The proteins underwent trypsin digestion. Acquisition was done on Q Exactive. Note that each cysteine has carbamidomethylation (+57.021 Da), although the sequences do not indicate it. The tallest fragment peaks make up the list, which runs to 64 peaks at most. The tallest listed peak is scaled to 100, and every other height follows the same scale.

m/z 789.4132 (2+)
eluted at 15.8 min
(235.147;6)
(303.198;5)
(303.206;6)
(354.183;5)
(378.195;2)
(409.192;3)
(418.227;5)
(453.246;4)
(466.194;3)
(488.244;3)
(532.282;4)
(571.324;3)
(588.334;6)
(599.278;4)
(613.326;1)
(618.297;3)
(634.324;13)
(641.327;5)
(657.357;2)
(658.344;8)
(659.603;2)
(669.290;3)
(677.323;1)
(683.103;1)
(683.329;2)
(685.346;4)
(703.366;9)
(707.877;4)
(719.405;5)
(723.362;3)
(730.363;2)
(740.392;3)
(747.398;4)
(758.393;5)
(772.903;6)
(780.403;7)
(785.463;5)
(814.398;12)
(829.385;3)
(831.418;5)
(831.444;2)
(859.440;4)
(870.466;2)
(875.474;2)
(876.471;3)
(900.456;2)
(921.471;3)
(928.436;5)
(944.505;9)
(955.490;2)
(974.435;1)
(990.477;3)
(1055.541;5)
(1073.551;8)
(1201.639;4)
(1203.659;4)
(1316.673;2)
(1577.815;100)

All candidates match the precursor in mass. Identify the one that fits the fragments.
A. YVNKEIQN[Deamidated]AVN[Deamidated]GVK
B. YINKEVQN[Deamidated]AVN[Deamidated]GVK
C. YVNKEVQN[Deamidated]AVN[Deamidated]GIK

Best fit: A

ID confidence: near certain
Peak assignments: {"y3": 303.206, "y4": 418.227, "y6": 588.334, "y7": 703.366, "y8": 831.418, "y9": 944.505, "y10": 1073.551, "y11": 1201.639, "y12²⁺": 658.344, "y13²⁺": 707.877, "b5": 634.324, "b6": 747.398, "b7": 875.474, "b8": 990.477, "y8-NH3": 814.398, "y10-H2O": 1055.541, "b4-NH3": 488.244, "b6-NH3": 730.363, "a2": 235.147, "a6": 719.405, "prec-H2O²⁺": 780.403, "prec": 1577.815, "b7 M+1": 876.471}